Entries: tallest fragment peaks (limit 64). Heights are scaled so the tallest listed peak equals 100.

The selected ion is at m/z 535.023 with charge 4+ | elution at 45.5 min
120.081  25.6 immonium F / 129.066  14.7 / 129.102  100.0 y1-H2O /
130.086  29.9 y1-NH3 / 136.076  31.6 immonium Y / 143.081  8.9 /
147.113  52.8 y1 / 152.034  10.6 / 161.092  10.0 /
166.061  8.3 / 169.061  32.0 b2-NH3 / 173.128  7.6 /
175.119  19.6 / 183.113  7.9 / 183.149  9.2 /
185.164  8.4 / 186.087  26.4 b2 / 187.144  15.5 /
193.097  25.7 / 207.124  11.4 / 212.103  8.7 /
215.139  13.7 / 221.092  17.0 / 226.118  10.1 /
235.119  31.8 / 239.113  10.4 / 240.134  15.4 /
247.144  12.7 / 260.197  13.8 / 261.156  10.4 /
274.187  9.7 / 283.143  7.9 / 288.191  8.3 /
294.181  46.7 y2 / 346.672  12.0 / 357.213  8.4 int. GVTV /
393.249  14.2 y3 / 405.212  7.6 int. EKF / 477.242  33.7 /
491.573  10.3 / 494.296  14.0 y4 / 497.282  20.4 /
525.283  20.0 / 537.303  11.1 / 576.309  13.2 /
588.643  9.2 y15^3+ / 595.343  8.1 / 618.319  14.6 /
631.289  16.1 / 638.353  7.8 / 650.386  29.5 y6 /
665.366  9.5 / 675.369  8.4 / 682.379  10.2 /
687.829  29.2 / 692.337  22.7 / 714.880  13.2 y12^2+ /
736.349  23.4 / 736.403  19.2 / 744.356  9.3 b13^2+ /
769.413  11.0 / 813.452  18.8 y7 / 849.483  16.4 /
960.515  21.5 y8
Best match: GQTSPHTPNEKFYGVTVFK
Assignment confidence: 0.99
PTMs: none
Molecular formula: C98H145N25O29
Monoisotopic mass: 2136.0640 Da
Bond coverage: 10 of 18
From protein: Prolyl 3-hydroxylase 1 (P3H1, Q32P28)
Location: 502-520
Neutral mass: 2136.063 Da
Order taken from the database: G1-Q2, T3-S4, P5-T7, P8-K11, G14-V15

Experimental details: In terms of species, the sample is from Homo sapiens. Recorded for this sample: clinical group: histologically normal; time: fetal; material: ovary; extract: basic reversed-phase peptide fractionation; method: basic reversed-phase fractionation, LTQ Orbitrap Elite; fraction: 22. Digested with trypsin. Fragmentation method: HCD.